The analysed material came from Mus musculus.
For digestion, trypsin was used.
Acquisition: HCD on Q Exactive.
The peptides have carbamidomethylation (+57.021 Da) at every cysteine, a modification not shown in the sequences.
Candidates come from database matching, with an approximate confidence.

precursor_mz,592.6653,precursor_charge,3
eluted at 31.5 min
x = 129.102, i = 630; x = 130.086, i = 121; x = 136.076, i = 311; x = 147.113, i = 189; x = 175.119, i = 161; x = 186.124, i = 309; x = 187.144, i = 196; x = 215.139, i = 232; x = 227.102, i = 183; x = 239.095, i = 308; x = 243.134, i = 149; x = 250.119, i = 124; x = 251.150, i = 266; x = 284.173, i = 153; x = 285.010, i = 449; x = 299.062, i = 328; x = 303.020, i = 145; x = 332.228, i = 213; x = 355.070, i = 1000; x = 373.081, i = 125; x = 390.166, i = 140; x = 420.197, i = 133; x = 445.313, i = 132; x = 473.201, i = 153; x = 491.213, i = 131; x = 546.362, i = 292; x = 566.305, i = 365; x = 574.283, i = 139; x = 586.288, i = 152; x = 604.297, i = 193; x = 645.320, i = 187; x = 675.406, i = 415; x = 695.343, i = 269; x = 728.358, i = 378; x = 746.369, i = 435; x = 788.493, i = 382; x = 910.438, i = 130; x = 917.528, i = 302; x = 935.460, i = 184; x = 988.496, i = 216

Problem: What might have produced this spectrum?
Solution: {"KTQSEATLEIETLGKK": "99%"}

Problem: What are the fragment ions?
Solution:
- y1-H2O, 129.102
- y1-NH3, 130.086
- y1, 147.113
- y3, 332.228
- y4, 445.313
- y5, 546.362
- b5, 574.283
- b6, 645.320
- y6, 675.406
- b7-H2O, 728.358
- b7, 746.369
- y7, 788.493
- y8, 917.528
- b9, 988.496

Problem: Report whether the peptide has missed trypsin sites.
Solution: Missed sites: 2, after K1 and K15.

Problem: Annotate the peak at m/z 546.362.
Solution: Ion: y5. m/z: 546.362. Corresponds to the last 5 residues (TLGKK), charge 1+.